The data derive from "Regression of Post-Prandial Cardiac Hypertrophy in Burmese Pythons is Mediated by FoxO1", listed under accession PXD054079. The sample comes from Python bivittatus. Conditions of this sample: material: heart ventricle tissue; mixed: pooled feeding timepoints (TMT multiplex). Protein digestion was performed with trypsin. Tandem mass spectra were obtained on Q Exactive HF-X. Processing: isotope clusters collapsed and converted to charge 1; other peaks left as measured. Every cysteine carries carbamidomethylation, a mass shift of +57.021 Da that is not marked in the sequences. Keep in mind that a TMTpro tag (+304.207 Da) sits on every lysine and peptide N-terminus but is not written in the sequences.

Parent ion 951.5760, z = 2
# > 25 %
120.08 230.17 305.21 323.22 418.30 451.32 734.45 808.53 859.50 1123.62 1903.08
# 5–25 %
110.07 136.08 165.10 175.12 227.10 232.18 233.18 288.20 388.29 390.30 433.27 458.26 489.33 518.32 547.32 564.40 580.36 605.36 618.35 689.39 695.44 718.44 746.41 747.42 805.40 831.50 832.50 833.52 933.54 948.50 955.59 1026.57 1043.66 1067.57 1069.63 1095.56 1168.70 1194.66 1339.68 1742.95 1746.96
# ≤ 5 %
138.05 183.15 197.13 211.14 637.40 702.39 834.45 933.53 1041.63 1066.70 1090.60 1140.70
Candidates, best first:
  QNAAGLPLVPWK (99%)
PTMs: only the fixed ones; Monoisotopic mass: 1901.1384 Da; Error: -0.5 ppm; Cleavages seen: 10 of 11; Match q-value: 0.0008; From protein: LOW QUALITY PROTEIN: relA-associated inhibitor (PPP1R13L, A0A9F2QYS6); Neutral mass: 1901.137 Da; Order not fixed by the main ion series: P7-L8
Annotation:
305.21  tag ion
433.27  b1
451.32  y1
547.32  b2
618.35  b3
637.40  y2
689.39  b4
734.45  y3
746.41  b5
831.50  a6
832.50  a6 iso1
833.52  y4
859.50  b6
1041.63  a8
1043.66  y6
1069.63  b8
1140.70  a9
1168.70  b9